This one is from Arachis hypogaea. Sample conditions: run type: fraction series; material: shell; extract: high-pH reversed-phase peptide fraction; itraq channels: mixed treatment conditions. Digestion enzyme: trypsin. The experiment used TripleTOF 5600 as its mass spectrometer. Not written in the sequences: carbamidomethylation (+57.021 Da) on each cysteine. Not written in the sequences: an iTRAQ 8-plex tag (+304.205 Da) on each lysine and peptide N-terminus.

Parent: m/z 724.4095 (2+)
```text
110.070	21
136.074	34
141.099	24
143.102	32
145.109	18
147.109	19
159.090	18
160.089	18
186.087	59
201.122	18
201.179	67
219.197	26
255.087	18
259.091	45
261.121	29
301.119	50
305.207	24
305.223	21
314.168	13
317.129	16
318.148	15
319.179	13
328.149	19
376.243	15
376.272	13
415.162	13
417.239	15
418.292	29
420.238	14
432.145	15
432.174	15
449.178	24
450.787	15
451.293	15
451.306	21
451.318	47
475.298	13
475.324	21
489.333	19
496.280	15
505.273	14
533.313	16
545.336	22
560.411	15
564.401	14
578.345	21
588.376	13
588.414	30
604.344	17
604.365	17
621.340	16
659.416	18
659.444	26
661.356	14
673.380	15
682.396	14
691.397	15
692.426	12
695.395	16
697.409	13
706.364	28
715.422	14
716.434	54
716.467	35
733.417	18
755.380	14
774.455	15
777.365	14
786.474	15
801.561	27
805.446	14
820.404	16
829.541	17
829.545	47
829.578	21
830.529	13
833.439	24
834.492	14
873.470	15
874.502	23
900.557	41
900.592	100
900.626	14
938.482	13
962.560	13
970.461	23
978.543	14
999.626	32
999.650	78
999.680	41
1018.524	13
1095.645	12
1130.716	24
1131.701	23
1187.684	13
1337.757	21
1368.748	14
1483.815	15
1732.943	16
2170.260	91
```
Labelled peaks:
* 261.121 = y2 +QN
* 318.148 = y3 +G
* 449.178 = y4 +M
* 418.292 = b1 +I
* 475.324 = b2 +G
* 588.414 = b3 +L
* 659.444 = b4 +A
* 716.467 = b5 +G
* 829.545 = b6 +L
* 900.592 = b7 +A
* 999.650 = b8 +V
* 1130.716 = b9 +M
* 301.119 = y3-NH3
* 560.411 = a3
* 715.422 = precursor-H2O++
* 317.129 = int. MGQ
Assignment: IGLAGLAVMGQN (firm)
Modified residues: only the fixed ones | Monoisotopic mass: 1446.8171 Da | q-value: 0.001 | Cleavage: one end was not made by the enzyme | Residues the ladder does not order: Q11-N12